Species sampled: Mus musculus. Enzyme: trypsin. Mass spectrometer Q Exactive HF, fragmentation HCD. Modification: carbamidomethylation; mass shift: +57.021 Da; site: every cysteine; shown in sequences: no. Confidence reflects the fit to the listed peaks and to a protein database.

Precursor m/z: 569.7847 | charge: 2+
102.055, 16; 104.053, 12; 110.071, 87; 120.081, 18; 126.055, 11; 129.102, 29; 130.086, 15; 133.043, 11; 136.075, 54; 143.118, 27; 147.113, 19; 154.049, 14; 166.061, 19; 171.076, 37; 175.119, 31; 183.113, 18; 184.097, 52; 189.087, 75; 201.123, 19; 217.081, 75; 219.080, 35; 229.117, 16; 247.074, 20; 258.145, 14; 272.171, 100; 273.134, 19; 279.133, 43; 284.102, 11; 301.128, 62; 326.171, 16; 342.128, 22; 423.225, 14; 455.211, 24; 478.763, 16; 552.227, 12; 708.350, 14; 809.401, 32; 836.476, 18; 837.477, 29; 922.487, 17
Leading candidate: SELTGK(succ)FEK 99%
Elemental formula: C50H79N11O19; Calculated mass: 1137.5554 Da; Matched intensity: 30%; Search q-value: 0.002; Protein: Annexin A5 (Anxa5, P48036); Location: 69-77; Protein's organism: Mus musculus; Observed mass: 1137.555 Da; Order not shown by the fragments: S1-E2, F7-E8
Marked peaks:
217.08: b2
189.09: a2
809.40: y6
129.10: y1-H2O
147.11: y1
120.08: imm. F
922.49: y7
326.17: y4++
102.06: imm. E
130.09: y1-NH3
423.23: y3
708.35: y5
258.15: y2-H2O